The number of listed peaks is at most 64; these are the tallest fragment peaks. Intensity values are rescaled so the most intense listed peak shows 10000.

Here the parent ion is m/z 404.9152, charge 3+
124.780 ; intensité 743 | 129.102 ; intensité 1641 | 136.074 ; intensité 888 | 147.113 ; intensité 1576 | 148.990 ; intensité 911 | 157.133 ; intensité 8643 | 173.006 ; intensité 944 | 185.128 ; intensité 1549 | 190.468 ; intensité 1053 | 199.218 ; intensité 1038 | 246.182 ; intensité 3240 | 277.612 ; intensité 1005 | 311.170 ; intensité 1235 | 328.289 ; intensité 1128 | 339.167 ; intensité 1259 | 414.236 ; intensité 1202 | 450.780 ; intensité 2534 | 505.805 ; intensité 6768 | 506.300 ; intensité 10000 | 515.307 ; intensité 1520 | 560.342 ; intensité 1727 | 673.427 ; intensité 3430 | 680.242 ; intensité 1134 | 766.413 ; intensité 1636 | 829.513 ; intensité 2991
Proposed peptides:
1) AIQAGVLKGEVK [0.99]
Molecular formula: C54H97N15O16 | Error: -0.0 ppm | Matched intensity: 76% | Bonds covered: 7 of 11 | Protein: Chaperone protein DnaK (dnaK, A0A0D8FY77) | Protein positions: 348-359 | Order taken from the database: A1-I2, G5-V6, K8-E10
Marked peaks:
147.113 → y1
246.182 → y2
560.342 → y5
673.427 → y6
829.513 → y8
450.780 → y9(2+)
185.128 → b2
129.102 → y1-H2O
414.236 → y4-H2O
505.805 → y10-H2O(2+)
506.300 → y10-NH3(2+)
157.133 → a2

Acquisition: This one is from Ferrimicrobium acidiphilum DSM 19497. Proteolytic enzyme: trypsin. Spectra were recorded on Orbitrap Fusion using HCD fragmentation.